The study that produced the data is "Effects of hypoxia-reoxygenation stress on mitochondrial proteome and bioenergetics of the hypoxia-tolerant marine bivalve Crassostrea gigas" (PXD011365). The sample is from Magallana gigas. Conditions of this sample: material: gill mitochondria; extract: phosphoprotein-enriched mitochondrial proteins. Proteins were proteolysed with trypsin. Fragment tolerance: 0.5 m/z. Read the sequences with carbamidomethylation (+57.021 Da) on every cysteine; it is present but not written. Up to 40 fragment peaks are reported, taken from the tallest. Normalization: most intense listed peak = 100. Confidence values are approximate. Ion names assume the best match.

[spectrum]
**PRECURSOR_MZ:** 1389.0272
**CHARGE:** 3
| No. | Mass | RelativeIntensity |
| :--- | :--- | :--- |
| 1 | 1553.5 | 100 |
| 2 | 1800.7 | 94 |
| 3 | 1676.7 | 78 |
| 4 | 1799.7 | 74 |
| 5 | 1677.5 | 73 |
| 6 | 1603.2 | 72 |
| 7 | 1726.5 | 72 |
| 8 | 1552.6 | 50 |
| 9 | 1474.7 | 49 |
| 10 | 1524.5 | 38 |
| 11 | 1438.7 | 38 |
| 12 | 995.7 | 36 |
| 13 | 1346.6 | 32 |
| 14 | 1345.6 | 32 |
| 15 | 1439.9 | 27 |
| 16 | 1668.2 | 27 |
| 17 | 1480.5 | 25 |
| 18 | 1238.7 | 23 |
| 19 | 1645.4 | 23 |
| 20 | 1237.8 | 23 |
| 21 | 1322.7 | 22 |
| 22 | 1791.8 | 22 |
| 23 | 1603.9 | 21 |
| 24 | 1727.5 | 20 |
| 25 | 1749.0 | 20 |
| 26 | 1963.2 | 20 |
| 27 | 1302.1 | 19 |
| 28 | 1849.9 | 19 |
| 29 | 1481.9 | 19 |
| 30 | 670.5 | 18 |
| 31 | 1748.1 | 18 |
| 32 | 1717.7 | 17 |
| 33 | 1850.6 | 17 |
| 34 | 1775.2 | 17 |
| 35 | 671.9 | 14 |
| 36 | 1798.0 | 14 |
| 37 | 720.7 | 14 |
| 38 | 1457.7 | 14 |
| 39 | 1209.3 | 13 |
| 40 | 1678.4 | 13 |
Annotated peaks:
ion	m/z
y6+	670.5
y12+	1438.7
y16++	995.7
y20++	1209.3
y21++ +G	1237.8
y22++ +Q[+0.9840]	1302.1
y23++ +S	1345.6
y26++ +GNV	1480.5
y27++ +S	1524.5
y28++ +G	1552.6
y29++ +T	1603.2
y30++ +F	1676.7
y31++ +V	1726.5
y32++ +F	1799.7
y36+++	1322.7
b15-H2O+	1457.7
y12+ iso1	1439.9
Proposed peptide: SIGPLVFVFTGSGNVSQ[+0.9840]GAQEVFQEFPHEYIEPESLPK (60%); alternatively SIGPLVFVFTGSGNVSQGAQ[+0.9840]EVFQEFPHEYIEPESLPK (10%); alternatively SIGPLVFVFTGSGNVSQGAQEVFQ[+0.9840]EFPHEYIEPESLPK (10%)
These differ only in where the modification sits.
Neutral mass: 4164.060 Da